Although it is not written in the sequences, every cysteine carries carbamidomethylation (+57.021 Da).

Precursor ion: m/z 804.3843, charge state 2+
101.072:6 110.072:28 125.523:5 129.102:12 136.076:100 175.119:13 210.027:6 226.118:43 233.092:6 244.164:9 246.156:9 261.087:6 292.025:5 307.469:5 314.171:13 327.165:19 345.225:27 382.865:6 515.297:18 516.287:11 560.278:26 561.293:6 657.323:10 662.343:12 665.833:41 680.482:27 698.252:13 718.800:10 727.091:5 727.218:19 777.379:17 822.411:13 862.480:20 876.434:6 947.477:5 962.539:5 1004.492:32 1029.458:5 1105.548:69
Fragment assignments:
m/z 136.076: imm. Y
m/z 1105.548: y11+
m/z 226.118: internal PQ
m/z 665.833: y13++
m/z 1004.492: y10+
m/z 345.225: y3+
m/z 327.165: internal PQT
m/z 777.379: y7+
m/z 175.119: y1+
m/z 662.343: y6+
m/z 657.323: y13-NH3++
m/z 101.072: imm. Q
m/z 261.087: b2-NH3+
m/z 876.434: y8+
m/z 561.293: y5+
m/z 947.477: y9+
m/z 1029.458: b10-H2O+
Match: YNPQTGAVDTTDLGR
Estimated probability: 0.99
Modifications: none
Monoisotopic mass: 1606.7587 Da
Precursor error: -2.9 ppm
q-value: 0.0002
Source protein: ATP-dependent RNA helicase, putative (Tb11.02.1930, Q385X9)
Protein positions: 973-987
Precursor neutral mass: 1606.754 Da
Order not fixed by the main ion series: Y1-N2, P3-Q4, T11-D12, L13-G14

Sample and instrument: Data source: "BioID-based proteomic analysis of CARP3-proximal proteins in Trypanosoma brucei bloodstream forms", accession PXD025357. Biological source: Trypanosoma brucei. The study asks which proteins lie close to the flagellar tip protein CARP3, which is needed for social motility and tsetse fly salivary gland colonization in Trypanosoma brucei. Sample conditions: material: cells; time: bloodstream form. The proteins underwent trypsin digestion. Spectra from Q Exactive. These are deconvoluted peaks, so an ion of higher charge, the precursor included, can appear at its 1+ m/z.